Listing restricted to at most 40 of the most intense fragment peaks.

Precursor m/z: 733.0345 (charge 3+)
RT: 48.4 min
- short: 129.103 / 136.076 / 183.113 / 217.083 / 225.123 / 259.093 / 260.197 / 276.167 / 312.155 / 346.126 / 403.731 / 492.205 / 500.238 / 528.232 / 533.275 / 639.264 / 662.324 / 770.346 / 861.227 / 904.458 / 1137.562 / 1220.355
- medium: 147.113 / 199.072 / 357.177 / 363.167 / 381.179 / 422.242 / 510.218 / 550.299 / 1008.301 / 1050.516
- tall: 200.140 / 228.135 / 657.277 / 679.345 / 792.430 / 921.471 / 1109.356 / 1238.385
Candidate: AVMTSIKQ[+0.9840]LSSEELEQFQK
ID confidence: about even
Runners-up: AVMTSIKQLSSEELEQFQK selected as M+1, less likely
From protein: Isoleucine--tRNA ligase, cytoplasmic (IARS1, P41252) | Protein positions: 911-929
Ion assignments (best match):
792.43	y(6)
921.47	y(7)
679.35	y(5)
422.24	y(3)
147.11	y(1)
550.30	y(4)
1050.52	y(8)
346.13	internal SEE
129.10	y(1)-H2O
662.32	y(5)-NH3
533.28	y(4)-NH3
500.24	internal ELEQ

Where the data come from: The material is from Homo sapiens. enzyme=trypsin. Fragmentation | HCD.